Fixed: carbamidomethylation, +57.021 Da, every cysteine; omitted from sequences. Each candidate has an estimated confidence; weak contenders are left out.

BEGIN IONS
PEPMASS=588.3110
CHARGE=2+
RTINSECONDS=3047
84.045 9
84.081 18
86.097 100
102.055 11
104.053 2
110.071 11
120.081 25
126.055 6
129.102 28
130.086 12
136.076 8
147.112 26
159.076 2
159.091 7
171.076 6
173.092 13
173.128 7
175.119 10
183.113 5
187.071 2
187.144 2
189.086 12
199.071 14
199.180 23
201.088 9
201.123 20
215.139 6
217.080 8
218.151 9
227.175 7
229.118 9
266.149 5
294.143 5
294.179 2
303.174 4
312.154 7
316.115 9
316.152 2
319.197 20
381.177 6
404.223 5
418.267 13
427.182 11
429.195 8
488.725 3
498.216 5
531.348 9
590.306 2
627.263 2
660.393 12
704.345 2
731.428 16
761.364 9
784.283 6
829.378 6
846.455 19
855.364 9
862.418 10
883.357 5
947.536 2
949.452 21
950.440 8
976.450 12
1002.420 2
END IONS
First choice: LLSTGNWTAGR, 0.99
PTMs: none
Elemental formula: C51H82N16O16
Explained intensity: 29%
Precursor neutral mass: 1174.607 Da
Ions assigned:
ion	m/z
imm L/I	86.097
a2	199.180
y9	949.452
y1	175.119
y8	862.418
y7	761.364
imm W	159.091
b2	227.175
y4	404.223
y3	303.174
y5	590.306
y6	704.345

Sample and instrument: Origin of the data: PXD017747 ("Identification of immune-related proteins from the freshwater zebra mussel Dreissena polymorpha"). Source organism: Dreissena polymorpha. Proteins were cut into peptides with trypsin. Spectrometer: Q Exactive HF.